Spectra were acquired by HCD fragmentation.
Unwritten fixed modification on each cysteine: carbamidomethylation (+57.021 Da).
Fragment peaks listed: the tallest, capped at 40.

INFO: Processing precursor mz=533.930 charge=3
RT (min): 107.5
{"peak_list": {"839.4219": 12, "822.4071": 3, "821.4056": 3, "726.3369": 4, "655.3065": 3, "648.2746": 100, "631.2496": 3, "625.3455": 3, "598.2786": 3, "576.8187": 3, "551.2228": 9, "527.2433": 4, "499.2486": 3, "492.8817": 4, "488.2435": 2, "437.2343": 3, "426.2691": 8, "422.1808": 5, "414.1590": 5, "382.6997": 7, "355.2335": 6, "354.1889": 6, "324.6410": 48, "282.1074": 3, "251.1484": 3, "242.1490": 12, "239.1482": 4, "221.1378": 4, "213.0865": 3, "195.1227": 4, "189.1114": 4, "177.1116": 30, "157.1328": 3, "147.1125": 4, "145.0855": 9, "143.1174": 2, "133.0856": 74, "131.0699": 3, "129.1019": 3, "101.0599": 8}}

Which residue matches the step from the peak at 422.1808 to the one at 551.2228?
A gap of 129.0420 fits glutamate (E), residue mass 129.0426.

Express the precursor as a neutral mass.
Taking the proton mass 1.00728 off the m/z and then multiplying by 3 gives 1598.768 Da.

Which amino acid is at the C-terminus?
Residue: cysteine (C).

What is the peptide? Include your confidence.
IQIAPDSGGLPERSC
Probability: 99%

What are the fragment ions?
y3 at 422.1808; y4 at 551.2228; y5 at 648.2746; y5(2+) at 324.6410; b2 at 242.1490; b3 at 355.2335; b4 at 426.2691; b9 at 839.4219; y5-NH3 at 631.2496; b9-H2O at 821.4056; internal-PD at 213.0865; internal-PDSGG at 414.1590; internal-PDSGGL at 527.2433

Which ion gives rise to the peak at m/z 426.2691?
What appears at m/z 426.2691 is b4, namely the first 4 residues (IQIA), charge 1+.

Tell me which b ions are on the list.
b2, b3, b4 and b9.

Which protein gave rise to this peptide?
Far upstream element-binding protein 1 (FUBP1, Q96AE4), residues 134 to 148.

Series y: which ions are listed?
y3, y4 and y5.